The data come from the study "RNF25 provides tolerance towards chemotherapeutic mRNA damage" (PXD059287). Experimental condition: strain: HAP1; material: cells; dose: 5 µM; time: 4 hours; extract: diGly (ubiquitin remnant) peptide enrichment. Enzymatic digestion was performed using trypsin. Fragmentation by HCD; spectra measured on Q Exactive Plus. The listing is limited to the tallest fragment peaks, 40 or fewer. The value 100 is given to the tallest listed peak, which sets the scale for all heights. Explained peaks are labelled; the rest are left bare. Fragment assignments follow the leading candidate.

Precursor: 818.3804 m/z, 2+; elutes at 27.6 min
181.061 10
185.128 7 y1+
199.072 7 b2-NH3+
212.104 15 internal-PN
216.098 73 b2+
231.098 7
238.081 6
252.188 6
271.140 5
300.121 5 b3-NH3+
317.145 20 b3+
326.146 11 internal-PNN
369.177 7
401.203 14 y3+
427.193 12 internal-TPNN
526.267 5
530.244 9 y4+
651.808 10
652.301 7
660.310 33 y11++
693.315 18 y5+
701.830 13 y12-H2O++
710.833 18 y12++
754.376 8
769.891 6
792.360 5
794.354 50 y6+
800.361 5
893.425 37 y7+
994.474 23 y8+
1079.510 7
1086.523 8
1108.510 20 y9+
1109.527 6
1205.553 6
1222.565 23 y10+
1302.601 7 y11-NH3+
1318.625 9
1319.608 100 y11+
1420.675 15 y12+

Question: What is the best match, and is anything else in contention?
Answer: SQTPNNTVTYESER(+10) 0.99

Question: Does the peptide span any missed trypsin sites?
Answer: Missed sites: 0.

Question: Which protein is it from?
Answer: E3 ubiquitin-protein ligase RLIM (RLIM, Q9NVW2), residues 347 to 360.

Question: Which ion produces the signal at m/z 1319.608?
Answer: That peak, m/z 1319.608, is y11+: the last 11 residues (PNNTVTYESER), charge 1+.